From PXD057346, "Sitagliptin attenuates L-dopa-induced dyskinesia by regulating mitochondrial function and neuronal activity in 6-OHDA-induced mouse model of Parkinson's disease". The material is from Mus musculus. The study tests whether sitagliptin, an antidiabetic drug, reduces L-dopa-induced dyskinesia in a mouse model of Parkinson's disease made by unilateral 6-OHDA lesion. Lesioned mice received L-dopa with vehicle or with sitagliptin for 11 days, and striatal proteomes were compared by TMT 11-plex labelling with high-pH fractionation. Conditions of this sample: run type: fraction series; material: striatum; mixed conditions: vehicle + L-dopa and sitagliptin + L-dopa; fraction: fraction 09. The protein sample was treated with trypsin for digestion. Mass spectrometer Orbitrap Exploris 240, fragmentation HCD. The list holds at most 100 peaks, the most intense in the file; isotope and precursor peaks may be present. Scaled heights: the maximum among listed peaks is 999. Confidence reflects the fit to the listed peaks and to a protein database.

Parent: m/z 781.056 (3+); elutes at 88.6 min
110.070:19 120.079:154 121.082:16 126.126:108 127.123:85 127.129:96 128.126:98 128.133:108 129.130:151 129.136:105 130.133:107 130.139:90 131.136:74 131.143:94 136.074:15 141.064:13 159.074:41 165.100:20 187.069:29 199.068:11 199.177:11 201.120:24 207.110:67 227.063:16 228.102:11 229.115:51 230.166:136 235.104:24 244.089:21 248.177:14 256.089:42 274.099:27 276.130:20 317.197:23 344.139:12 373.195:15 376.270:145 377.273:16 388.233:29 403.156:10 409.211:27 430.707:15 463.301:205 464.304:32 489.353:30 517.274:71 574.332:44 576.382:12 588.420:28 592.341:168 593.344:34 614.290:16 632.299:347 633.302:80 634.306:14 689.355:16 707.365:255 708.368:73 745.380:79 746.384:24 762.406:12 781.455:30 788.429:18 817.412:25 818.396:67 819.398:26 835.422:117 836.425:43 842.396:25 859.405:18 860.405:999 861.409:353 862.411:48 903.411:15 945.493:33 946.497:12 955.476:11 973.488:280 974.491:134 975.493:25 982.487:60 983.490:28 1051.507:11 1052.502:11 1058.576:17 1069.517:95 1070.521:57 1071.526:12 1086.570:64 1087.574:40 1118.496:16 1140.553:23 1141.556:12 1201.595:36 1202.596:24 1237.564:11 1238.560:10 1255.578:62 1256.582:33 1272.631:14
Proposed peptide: (tmt)-SAEDLDLLN(deam)ASFQDESK(tmt), confident, 99%
Modifications: a TMT 6/10/11-plex tag on the N-terminus, deamidation on N9 and a TMT 6/10/11-plex tag on K17
Elemental formula: C95[13C]8H163N21[15N]2O38
Calculated monoisotopic mass: 2340.1738 Da
Explained intensity: 95%
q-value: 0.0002
Organism: Mus musculus
Precursor neutral mass: 2340.146 Da
Order taken from the database: none
Peak assignments:
- 376.270: y(1)
- 463.301: y(2)
- 592.341: y(3)
- 707.365: y(4)
- 835.422: y(5)
- 982.487: y(6)
- 1069.517: y(7)
- 1140.553: y(8)
- 1255.578: y(9)
- 317.197: b(1)
- 388.233: b(2)
- 517.274: b(3)
- 632.299: b(4)
- 745.380: b(5)
- 860.405: b(6)
- 973.488: b(7)
- 1086.570: b(8)
- 1201.595: b(9)
- 1272.631: b(10)
- 574.332: y(3)-H2O
- 689.355: y(4)-H2O
- 817.412: y(5)-H2O
- 818.396: y(5)-NH3
- 409.211: y(5)-H2O++
- 1051.507: y(7)-H2O
- 1052.502: y(7)-NH3
- 1237.564: y(9)-H2O
- 614.290: b(4)-H2O
- 842.396: b(6)-H2O
- 955.476: b(7)-H2O
- 945.493: a(7)
- 1058.576: a(8)
- 141.064: internal AS-H2O
- 159.074: internal AS
- 187.069: internal N(deam)A
- 201.120: internal DL-CO
- 207.110: internal SF-CO
- 229.115: internal DL
- 235.104: internal SF
- 244.089: internal QD
- 256.089: internal N(deam)AS-H2O
- 274.099: internal N(deam)AS
- 276.130: internal FQ
- 344.139: internal DLD
- 120.079: immonium F
- 230.166: cleaved tag
- 126.126: tag reporter
- 127.123: tag reporter
- 127.129: tag reporter
- 128.126: tag reporter
- 128.133: tag reporter
- 129.130: tag reporter
- 129.136: tag reporter
- 130.133: tag reporter
- 130.139: tag reporter
- 131.136: tag reporter
- 131.143: tag reporter
- 121.082: immonium F isotope
- 377.273: y(1) isotope
- 464.304: y(2) isotope
- 593.344: y(3) isotope
- 633.302: b(4) isotope
- 634.306: b(4) 2nd isotope
- 708.368: y(4) isotope
- 746.384: b(5) isotope
- 819.398: y(5)-NH3 isotope
- 836.425: y(5) isotope
- 861.409: b(6) isotope
- 862.411: b(6) 2nd isotope
- 946.497: a(7) isotope
- 974.491: b(7) isotope
- 975.493: b(7) 2nd isotope
- 983.490: y(6) isotope
- 1070.521: y(7) isotope
- 1071.526: y(7) 2nd isotope
- 1087.574: b(8) isotope
- 1141.556: y(8) isotope
- 1202.596: b(9) isotope
- 1238.560: y(9)-H2O isotope
- 1256.582: y(9) isotope